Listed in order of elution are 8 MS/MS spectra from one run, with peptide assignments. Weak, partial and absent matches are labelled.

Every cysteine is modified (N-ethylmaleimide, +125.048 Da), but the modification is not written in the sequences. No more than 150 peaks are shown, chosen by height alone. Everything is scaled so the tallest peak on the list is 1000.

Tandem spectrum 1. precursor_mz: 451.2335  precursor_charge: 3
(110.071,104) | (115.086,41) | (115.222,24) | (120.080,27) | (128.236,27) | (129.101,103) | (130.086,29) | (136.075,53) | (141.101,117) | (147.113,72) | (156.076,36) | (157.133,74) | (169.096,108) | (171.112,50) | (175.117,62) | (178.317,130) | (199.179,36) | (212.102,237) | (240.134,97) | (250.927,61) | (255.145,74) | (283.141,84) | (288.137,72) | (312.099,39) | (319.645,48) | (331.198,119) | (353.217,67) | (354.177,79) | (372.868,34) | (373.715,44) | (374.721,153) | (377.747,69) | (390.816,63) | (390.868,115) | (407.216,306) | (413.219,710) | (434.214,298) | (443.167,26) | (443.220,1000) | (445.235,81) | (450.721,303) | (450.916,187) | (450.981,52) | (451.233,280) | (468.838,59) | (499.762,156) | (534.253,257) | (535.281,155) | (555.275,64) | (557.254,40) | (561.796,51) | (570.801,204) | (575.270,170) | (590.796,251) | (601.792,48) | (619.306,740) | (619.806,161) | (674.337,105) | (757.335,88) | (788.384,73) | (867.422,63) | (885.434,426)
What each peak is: y1 +K at 147.113, y5 at 575.270, y5²⁺ at 288.137, y6 +V at 674.337, y7 +N at 788.384, y8 +P at 885.434, y8²⁺ at 443.220, y9²⁺ +L at 499.762, y10²⁺ +A at 535.281, y11²⁺ +A at 570.801, y12³⁺ +P at 413.219, b3 +GGP at 212.102, b4 +A at 283.141, b5 +A at 354.177, y1-H2O at 129.101, y1-NH3 at 130.086, y5-H2O at 557.254, y8-H2O at 867.422, y8-H2O²⁺ at 434.214, y11-H2O²⁺ at 561.796, a4 at 255.145, p-H2O³⁺ at 445.235, p³⁺ at 451.233, int(PA-CO) at 141.101, int(PA) at 169.096, int(PAA) at 240.134, int(PAAL) at 353.217, imm. H at 110.071
Shortlist: {"GGPAALPNVHD[-18.0106]GHK": "85%", "anything else": "15%"}
Monoisotopic mass: 1350.6793 Da | Bond coverage: 9 of 13 | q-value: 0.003 | Observed mass: 1350.679 Da

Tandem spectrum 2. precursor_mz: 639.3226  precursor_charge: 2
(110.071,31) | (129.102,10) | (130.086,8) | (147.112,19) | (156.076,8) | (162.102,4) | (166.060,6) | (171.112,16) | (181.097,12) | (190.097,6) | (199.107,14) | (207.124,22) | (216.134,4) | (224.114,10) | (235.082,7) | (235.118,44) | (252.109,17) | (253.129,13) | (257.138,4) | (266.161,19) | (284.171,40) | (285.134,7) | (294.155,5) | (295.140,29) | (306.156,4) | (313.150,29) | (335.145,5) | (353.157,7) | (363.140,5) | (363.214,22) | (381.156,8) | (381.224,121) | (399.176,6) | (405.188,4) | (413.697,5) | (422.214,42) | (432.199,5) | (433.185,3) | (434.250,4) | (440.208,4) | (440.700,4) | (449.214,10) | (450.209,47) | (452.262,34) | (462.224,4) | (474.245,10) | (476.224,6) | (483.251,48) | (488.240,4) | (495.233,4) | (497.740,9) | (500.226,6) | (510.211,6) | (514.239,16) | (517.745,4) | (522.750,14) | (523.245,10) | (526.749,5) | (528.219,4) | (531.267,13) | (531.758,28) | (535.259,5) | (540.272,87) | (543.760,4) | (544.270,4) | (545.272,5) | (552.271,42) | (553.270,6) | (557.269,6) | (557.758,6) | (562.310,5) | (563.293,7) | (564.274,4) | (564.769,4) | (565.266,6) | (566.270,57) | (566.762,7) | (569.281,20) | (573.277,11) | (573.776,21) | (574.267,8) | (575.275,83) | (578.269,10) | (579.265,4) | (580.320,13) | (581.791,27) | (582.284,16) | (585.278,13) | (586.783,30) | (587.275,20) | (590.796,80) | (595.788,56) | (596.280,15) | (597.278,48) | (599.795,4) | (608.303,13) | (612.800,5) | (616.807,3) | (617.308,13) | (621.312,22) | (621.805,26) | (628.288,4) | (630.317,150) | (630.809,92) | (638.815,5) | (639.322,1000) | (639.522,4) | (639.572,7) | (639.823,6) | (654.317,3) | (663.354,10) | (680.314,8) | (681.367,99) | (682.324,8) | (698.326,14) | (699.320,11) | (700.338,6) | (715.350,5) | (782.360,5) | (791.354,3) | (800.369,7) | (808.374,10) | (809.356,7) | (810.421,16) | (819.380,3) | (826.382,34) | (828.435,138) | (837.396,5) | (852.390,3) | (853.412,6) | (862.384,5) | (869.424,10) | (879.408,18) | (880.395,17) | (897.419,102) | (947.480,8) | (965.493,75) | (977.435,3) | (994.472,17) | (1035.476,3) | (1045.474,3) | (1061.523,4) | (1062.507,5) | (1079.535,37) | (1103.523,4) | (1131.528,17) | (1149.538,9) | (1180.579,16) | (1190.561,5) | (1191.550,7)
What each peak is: y1 +K at 147.112, y2 +H at 284.171, y3 +P at 381.224, y4 +A at 452.262, y5 +Q at 580.320, y6 +T at 681.367, y7 +F at 828.435, y8 +H at 965.493, y8²⁺ at 483.251, y9 +N at 1079.535, y9²⁺ at 540.272, y10 +T at 1180.579, y10²⁺ at 590.796, b2 +PT at 199.107, b3 +N at 313.150, b4 +H at 450.209, b5 +F at 597.278, b6 +T at 698.326, b7 +Q at 826.382, b7²⁺ at 413.697, b8 +A at 897.419, b8²⁺ at 449.214, b9 +P at 994.472, b9²⁺ at 497.740, b10 +H at 1131.528, b10²⁺ at 566.270, y1-H2O at 129.102, y1-NH3 at 130.086, y2-H2O at 266.161, y3-H2O at 363.214, y4-H2O at 434.250, y5-NH3 at 563.293, y6-H2O at 663.354, y7-H2O at 810.421, y8-H2O at 947.480, y8-H2O²⁺ at 474.245, y9-H2O at 1061.523, y9-NH3 at 1062.507, y9-H2O²⁺ at 531.267, y9-NH3²⁺ at 531.758, y10-H2O²⁺ at 581.791, y10-NH3²⁺ at 582.284, b2-H2O at 181.097, b3-H2O at 295.140, b4-H2O at 432.199, b4-NH3 at 433.185, b5-H2O at 579.265, b6-H2O at 680.314, b7-H2O at 808.374, b7-NH3 at 809.356, b8-H2O at 879.408, b8-NH3 at 880.395, b8-H2O²⁺ at 440.208, b8-NH3²⁺ at 440.700, b10-H2O²⁺ at 557.269, b10-NH3²⁺ at 557.758, a2 at 171.112, a4 at 422.214, a5 at 569.281, a8 at 869.424, p-H2O²⁺ at 630.317, p-NH3²⁺ at 630.809, p²⁺ at 639.322, int(PH-CO) at 207.124, int(NH-CO) at 224.114, int(PH) at 235.118, int(NH) at 252.109, int(HF-CO) at 257.138, int(HF) at 285.134, int(APH) at 306.156, int(TNH-H2O) at 335.145, int(TNH) at 353.157, int(NHF) at 399.176, int(TNHF) at 500.226, int(HFTQ) at 514.239, imm. H at 110.071, p²⁺ isotope at 639.823
Shortlist: {"PTNHFTQAPHK": "99%"}
Monoisotopic mass: 1276.6313 Da | Bond coverage: 10 of 10 | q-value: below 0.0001 | Observed mass: 1276.631 Da

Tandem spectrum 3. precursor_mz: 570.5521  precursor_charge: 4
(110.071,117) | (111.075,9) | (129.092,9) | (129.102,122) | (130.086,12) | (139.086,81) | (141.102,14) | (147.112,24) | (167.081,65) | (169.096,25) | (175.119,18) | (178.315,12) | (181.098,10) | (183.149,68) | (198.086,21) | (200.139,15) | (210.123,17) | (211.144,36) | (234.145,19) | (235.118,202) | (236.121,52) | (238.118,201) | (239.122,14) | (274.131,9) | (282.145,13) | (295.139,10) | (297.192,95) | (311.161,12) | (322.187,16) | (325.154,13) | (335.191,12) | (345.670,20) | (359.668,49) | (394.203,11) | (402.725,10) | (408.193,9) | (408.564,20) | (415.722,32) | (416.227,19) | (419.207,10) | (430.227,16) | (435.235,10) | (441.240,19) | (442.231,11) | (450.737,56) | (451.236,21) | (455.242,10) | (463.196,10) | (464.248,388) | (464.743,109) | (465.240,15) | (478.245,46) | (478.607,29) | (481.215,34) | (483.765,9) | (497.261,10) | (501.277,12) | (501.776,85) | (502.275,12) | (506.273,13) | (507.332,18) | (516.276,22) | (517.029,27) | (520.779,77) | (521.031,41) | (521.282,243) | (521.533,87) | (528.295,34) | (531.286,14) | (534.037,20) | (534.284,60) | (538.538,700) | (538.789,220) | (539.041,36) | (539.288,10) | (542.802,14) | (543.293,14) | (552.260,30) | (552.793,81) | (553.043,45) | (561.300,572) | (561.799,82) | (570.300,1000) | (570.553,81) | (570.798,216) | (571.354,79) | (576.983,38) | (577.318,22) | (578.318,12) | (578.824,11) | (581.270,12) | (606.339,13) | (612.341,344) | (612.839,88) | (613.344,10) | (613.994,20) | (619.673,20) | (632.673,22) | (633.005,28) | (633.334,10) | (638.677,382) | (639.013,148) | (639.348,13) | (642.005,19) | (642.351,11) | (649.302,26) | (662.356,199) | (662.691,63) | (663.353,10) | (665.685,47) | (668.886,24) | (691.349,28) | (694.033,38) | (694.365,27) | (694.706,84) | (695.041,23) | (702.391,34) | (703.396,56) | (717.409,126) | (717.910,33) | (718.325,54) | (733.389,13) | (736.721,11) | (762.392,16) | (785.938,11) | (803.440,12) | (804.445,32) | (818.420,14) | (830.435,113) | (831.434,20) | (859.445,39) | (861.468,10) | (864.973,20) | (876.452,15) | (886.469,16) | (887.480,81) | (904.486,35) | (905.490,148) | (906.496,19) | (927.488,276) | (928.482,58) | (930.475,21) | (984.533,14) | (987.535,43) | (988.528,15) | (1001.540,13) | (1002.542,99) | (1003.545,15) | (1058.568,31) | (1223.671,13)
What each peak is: y1 +K at 147.112, y2 +S at 234.145, y3 +T at 335.191, y5 +AQ at 534.284, y7 +AQ at 733.389, y8 +P at 830.435, y8²⁺ at 415.722, y9 +P at 927.488, y9²⁺ at 464.248, y10²⁺ +K at 528.295, y12 +PA at 1223.671, y12²⁺ at 612.341, y12³⁺ at 408.564, y13²⁺ +L at 668.886, y14²⁺ +P at 717.409, y14³⁺ at 478.607, y15²⁺ +H at 785.938, y17²⁺ +GT at 864.973, y17³⁺ at 576.983, y18³⁺ +Q at 619.673, y19³⁺ +G at 638.677, y21³⁺ +PA at 694.706, y21⁴⁺ at 521.282, y22⁴⁺ +S[-18.0106] at 538.538, y23³⁺ +G at 736.721, y23⁴⁺ at 552.793, b3 +AGS[-18.0106] at 198.086, b4 +P at 295.139, b17³⁺ at 516.276, y1-H2O at 129.102, y1-NH3 at 130.086, y9-H2O²⁺ at 455.242, p⁴⁺ at 570.553, int(S[-18.0106]PA) at 238.118, int(PAK) at 297.192, int(PLPAK) at 507.332, imm. H at 110.071, imm. H isotope at 111.075, int(S[-18.0106]PA) isotope at 239.122, y8²⁺ isotope at 416.227, y21⁴⁺ isotope at 521.533, y22⁴⁺ isotope at 538.789, y22⁴⁺ 2nd isotope at 539.041, y22⁴⁺ 3rd isotope at 539.288, y23⁴⁺ isotope at 553.043, p⁴⁺ isotope at 570.798, y17³⁺ isotope at 577.318, y12²⁺ isotope at 612.839, y12²⁺ 2nd isotope at 613.344, y19³⁺ isotope at 639.013, y19³⁺ 2nd isotope at 639.348, y21³⁺ isotope at 695.041, y14²⁺ isotope at 717.910, y8 isotope at 831.434
Shortlist: {"AGS[-18.0106]PAGQGTHPLPAKPPAQAQTSK": "65%", "AGSPAGQGT[-18.0106]HPLPAKPPAQAQTSK": "15%", "anything else": "20%"}
Observed mass: 2278.179 Da

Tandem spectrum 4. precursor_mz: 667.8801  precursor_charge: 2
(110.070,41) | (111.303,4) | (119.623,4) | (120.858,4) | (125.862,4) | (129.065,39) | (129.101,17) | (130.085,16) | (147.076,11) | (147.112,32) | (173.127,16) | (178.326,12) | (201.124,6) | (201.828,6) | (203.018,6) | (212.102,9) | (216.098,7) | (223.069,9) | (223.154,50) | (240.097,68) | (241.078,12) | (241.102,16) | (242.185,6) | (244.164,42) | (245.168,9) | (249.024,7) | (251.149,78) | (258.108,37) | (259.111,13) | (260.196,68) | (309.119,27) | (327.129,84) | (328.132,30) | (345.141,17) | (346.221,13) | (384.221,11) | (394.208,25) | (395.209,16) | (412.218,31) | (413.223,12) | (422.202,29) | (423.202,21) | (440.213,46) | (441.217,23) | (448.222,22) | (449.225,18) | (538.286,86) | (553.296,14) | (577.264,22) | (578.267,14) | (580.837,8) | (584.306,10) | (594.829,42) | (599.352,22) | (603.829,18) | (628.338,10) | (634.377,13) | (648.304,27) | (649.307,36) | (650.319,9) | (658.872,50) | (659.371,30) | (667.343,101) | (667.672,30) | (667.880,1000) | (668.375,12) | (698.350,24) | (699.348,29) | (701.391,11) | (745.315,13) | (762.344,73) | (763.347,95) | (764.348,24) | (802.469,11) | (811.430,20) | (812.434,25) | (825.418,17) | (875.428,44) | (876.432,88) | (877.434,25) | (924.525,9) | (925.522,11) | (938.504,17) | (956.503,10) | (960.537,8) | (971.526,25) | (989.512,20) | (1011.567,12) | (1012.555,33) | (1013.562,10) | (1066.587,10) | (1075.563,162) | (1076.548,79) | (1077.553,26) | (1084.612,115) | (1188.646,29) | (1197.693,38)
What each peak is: y1 +K at 147.112, y2 +L at 260.196, y9 at 971.526, y10 +L at 1084.612, y11 +L at 1197.693, y11²⁺ at 599.352, b2 +HL at 251.149, b5 +LNR at 634.377, b7 +PA at 802.469, b9 +TG at 960.537, b10 +D at 1075.563, b10²⁺ at 538.286, b11 +L at 1188.646, b11²⁺ at 594.829, y1-H2O at 129.101, y1-NH3 at 130.085, y2-H2O at 242.185, b3-H2O at 346.221, a2 at 223.154, p-H2O²⁺ at 658.872, p²⁺ at 667.880, int(ATGD) at 345.141, imm. H at 110.070, p-H2O²⁺ isotope at 659.371
Shortlist: {"HLLNRPATGDLK": "99%"}
Monoisotopic mass: 1333.7466 Da | Bond coverage: 8 of 11 | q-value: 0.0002 | Observed mass: 1333.746 Da

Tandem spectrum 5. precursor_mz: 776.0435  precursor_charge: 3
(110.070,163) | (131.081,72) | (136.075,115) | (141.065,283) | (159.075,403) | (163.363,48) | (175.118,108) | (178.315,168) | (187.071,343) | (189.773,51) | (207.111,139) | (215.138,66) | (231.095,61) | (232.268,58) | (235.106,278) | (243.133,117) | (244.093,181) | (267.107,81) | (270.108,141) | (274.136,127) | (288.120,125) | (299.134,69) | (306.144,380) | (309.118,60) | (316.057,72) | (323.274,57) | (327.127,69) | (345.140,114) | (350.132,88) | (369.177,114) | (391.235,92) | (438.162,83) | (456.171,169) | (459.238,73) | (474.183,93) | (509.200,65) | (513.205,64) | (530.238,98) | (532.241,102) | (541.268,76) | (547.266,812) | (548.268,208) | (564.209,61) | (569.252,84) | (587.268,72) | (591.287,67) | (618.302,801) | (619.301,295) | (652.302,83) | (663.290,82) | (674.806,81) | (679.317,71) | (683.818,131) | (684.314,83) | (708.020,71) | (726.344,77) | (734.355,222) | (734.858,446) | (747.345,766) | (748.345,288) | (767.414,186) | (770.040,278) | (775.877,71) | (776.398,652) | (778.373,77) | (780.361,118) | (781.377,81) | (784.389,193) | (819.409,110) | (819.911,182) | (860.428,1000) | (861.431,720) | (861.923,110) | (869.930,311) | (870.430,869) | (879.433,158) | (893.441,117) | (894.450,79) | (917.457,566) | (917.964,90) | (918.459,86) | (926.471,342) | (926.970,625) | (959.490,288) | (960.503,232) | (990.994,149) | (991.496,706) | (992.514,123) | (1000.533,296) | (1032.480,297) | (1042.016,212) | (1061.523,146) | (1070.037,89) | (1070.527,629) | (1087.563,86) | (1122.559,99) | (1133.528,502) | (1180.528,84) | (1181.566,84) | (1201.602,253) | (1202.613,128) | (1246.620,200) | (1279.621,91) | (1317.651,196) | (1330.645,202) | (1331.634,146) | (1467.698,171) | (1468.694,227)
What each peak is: y1 +R at 175.118, y5 at 547.266, y5²⁺ at 274.136, y6 +A at 618.302, y7 +E at 747.345, y8 +L at 860.428, y9 +V at 959.490, y10 +Q at 1087.563, y11 +N at 1201.602, y12 +E at 1330.645, y13 +H at 1467.698, y13²⁺ at 734.355, y15²⁺ +AV at 819.409, y16²⁺ +T at 869.930, y17²⁺ +I at 926.471, y18²⁺ +E at 990.994, y20²⁺ +GT at 1070.037, b2 +GE at 187.071, b3 +G at 244.093, b4 +T at 345.140, b5 +E at 474.183, b6 +I at 587.268, b13²⁺ at 683.818, y5-NH3 at 530.238, y10-NH3 at 1070.527, y17-H2O²⁺ at 917.457, y20-NH3²⁺ at 1061.523, b4-H2O at 327.127, b5-H2O at 456.171, b6-H2O at 569.252, b13-H2O²⁺ at 674.806, b15-NH3²⁺ at 781.377, a2 at 159.075, p-NH3³⁺ at 770.040, int(IT) at 215.138, int(TE) at 231.095, int(EI) at 243.133, int(HE) at 267.107, int(EGT-H2O) at 270.108, int(EGT) at 288.120, imm. H at 110.070, y5 isotope at 548.268, y6 isotope at 619.301, b13²⁺ isotope at 684.314, y13²⁺ isotope at 734.858, y7 isotope at 748.345, y15²⁺ isotope at 819.911, y8 isotope at 861.431, y16²⁺ isotope at 870.430, y17-H2O²⁺ isotope at 917.964, y17-H2O²⁺ 2nd isotope at 918.459, y17²⁺ isotope at 926.970, y18²⁺ isotope at 991.496, y11 isotope at 1202.613, y13 isotope at 1468.694
Shortlist: {"GEGTEITAVHENQVLEAPSGMR picked at isotope +1": "99%"}
Monoisotopic mass: 2324.1067 Da | Bond coverage: 16 of 21 | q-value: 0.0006 | Observed mass: 2325.109 Da (M+1 peak)

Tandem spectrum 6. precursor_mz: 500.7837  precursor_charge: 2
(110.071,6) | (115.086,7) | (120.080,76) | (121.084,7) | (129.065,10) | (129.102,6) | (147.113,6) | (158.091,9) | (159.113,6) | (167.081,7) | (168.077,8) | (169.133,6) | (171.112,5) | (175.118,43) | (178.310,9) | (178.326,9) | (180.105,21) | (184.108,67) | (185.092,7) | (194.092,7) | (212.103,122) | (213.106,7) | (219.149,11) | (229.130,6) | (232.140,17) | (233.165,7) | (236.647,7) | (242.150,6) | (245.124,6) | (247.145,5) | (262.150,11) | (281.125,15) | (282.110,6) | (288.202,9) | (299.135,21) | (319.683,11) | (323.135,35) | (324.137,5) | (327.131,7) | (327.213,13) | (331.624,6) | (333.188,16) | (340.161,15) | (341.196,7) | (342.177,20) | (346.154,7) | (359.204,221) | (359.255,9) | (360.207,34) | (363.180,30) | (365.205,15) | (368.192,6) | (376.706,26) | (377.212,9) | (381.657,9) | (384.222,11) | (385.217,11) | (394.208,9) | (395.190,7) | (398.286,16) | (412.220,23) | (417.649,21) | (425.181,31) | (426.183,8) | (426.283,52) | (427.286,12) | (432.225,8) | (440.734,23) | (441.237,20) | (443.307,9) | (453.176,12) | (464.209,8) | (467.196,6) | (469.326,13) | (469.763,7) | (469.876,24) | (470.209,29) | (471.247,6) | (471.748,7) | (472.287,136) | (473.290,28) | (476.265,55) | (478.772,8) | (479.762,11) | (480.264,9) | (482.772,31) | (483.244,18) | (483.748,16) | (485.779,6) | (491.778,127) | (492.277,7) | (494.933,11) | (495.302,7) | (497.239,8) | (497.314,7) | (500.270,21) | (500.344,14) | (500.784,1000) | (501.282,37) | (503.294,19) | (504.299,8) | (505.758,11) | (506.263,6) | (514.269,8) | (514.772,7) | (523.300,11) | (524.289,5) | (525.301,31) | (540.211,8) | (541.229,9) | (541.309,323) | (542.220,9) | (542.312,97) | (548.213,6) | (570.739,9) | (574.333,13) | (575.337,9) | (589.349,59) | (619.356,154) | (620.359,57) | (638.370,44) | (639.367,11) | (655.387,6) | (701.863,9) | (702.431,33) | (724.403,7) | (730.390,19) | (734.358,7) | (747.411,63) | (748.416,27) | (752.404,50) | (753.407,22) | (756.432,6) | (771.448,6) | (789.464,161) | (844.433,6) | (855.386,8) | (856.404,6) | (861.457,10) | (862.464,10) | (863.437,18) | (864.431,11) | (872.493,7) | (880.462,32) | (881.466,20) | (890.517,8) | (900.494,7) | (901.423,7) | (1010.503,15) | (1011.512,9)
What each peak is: y1 +R at 175.118, y2 +G at 232.140, y3 +M at 363.180, y4 +I at 476.265, y5 +L at 589.349, y6 +L at 702.431, y7 +S at 789.464, y8 +T[-18.0106] at 872.493, b2 +QT[-18.0106] at 212.103, b3 +S at 299.135, b4 +L at 412.220, b5 +L at 525.301, y1-NH3 at 158.091, y3-NH3 at 346.154, y7-H2O at 771.448, b2-H2O at 194.092, b3-H2O at 281.125, b3-NH3 at 282.110, b4-H2O at 394.208, b4-NH3 at 395.190, b7-NH3 at 752.404, a2 at 184.108, a4 at 384.222, p-H2O²⁺ at 491.778, p²⁺ at 500.784, b2 isotope at 213.106, p-H2O²⁺ isotope at 492.277, p²⁺ isotope at 501.282, b7-NH3 isotope at 753.407
Shortlist: {"QT[-18.0106]SLLIMGR": "85%", "anything else": "15%"}
Monoisotopic mass: 999.5535 Da | Bond coverage: 8 of 8 | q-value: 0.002 | Observed mass: 999.553 Da

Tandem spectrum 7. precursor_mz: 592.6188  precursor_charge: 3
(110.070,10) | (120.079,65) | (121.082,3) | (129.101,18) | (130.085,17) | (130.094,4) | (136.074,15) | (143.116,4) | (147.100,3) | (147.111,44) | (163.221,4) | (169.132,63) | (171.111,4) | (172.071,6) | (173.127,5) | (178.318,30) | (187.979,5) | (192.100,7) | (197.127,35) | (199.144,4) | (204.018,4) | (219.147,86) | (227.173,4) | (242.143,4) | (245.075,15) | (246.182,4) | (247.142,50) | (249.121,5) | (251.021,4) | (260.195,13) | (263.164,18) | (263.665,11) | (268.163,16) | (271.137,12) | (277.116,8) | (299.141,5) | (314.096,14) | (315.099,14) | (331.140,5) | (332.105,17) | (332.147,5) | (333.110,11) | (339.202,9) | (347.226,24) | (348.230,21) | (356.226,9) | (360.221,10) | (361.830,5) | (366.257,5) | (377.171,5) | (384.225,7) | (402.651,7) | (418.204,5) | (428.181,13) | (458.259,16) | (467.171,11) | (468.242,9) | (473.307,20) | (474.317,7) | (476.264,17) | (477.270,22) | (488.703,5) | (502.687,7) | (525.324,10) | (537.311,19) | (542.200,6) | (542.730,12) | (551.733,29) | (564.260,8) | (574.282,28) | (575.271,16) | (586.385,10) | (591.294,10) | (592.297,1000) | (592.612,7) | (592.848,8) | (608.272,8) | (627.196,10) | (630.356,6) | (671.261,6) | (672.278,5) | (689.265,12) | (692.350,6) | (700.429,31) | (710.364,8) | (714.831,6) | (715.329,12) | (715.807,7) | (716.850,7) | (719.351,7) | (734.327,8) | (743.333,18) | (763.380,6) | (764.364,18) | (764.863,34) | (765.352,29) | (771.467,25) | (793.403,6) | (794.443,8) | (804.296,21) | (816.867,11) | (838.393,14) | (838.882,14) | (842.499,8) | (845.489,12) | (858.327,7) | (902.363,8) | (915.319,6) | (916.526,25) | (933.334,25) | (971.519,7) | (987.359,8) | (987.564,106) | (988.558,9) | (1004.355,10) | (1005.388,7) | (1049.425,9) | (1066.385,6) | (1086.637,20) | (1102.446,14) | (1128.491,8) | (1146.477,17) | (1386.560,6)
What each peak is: y1 +K at 147.111, y2 +I at 260.195, y3 +S at 347.226, y4 +E at 476.264, y6 +TD at 692.350, y7 +A at 763.380, y8 +D[+23.9581] at 902.363, y9 +F at 1049.425, y10 +P at 1146.477, y13²⁺ +GNL at 715.807, y14²⁺ +V at 765.352, y15²⁺ +F at 838.882, b2 +VF at 247.142, b6 at 630.356, y1-H2O at 129.101, y1-NH3 at 130.085, y4-H2O at 458.259, a2 at 219.147, p³⁺ at 592.612, int(VGN) at 271.137, int(DES-H2O) at 314.096, int(DES) at 332.105, int(FVGN) at 418.204, imm. F at 120.079, imm. F isotope at 121.082
Shortlist: {"VFVGNLPFDATDESIK + an aluminium ion in place of three protons (+23.958 Da) (site open)": "90%"}
Observed mass: 1774.835 Da

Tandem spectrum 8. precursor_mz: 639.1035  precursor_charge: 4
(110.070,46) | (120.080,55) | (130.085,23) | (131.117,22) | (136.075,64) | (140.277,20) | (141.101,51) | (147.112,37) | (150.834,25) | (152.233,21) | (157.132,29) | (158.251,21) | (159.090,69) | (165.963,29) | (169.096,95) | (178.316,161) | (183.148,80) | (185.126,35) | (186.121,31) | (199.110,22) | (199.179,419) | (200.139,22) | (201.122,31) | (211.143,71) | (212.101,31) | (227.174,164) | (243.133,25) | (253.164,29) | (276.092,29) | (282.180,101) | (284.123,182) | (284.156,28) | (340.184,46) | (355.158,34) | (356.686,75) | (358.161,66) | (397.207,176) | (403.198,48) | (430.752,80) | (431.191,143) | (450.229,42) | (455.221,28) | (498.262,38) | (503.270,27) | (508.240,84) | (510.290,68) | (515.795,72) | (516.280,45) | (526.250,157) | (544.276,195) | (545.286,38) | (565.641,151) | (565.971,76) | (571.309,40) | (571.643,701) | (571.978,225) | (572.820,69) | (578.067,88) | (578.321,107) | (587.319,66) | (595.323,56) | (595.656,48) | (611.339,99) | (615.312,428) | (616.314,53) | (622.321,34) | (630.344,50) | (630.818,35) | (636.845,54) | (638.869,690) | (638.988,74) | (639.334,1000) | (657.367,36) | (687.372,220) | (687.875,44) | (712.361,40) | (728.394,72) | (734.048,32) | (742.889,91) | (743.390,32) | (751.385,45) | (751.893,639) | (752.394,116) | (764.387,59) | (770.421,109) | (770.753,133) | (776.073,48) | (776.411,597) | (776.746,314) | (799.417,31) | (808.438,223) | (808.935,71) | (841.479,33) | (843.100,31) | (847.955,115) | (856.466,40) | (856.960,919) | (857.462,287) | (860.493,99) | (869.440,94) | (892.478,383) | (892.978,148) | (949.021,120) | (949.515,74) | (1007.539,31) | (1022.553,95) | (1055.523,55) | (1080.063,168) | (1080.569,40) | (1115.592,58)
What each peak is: y1 +K at 147.112, y9²⁺ at 515.795, y10²⁺ +N at 572.820, y11²⁺ +Q at 636.845, y12²⁺ +T at 687.372, y13²⁺ +E at 751.893, y14²⁺ +I at 808.438, y15²⁺ +P at 856.960, y15³⁺ at 571.643, y16²⁺ +A at 892.478, y16³⁺ at 595.323, y17²⁺ +L at 949.021, y18²⁺ +F at 1022.553, y19²⁺ +D at 1080.063, y20²⁺ +A at 1115.592, y21³⁺ +P at 776.411, b2 +LI at 227.174, b5 +PAD at 510.290, b6 +F at 657.367, b8 +LA at 841.479, y1-NH3 at 130.085, y13-H2O²⁺ at 742.889, y14-H2O²⁺ at 799.417, y15-H2O²⁺ at 847.955, a2 at 199.179, int(PA-CO) at 141.101, int(LA-CO) at 157.132, int(PA) at 169.096, int(IP-CO) at 183.148, int(LA) at 185.126, int(IP) at 211.143, int(NP) at 212.101, int(IE) at 243.133, int(IPA) at 282.180, int(PAD) at 284.123, int(PIE) at 340.184, int(IPAD) at 397.207, int(PADF) at 431.191, int(PADFL) at 544.276, int(PADFLA) at 615.312, imm. H at 110.070, imm. F at 120.080, y15³⁺ isotope at 571.978, y16³⁺ isotope at 595.656, int(PADFLA) isotope at 616.314, y12²⁺ isotope at 687.875, y13-H2O²⁺ isotope at 743.390, y13²⁺ isotope at 752.394, y21³⁺ isotope at 776.746, y14²⁺ isotope at 808.935, y15²⁺ isotope at 857.462, y16²⁺ isotope at 892.978, y17²⁺ isotope at 949.515, y19²⁺ isotope at 1080.569
Shortlist: {"LIPADFLAPIETQNPIRGGLH[+15.9949]HK": "30%", "LIPADFLAPIETQNPIRGGLHH[+15.9949]K": "30%", "LIPADFLAPIETQNP[+15.9949]IRGGLHHK": "10%", "anything else": "30%"}
Observed mass: 2552.385 Da

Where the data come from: Species in the dataset: Yarrowia lipolytica and Rhodotorula toruloides. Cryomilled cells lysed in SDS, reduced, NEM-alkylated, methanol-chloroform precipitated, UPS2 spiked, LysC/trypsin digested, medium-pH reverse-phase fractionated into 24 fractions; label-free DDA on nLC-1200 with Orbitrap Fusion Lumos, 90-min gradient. Sample conditions: strain: IFO0880; material: cells; method: label-free data-dependent acquisition, Orbitrap Fusion Lumos. The enzyme used for digestion was trypsin. MS/MS fragmentation: HCD.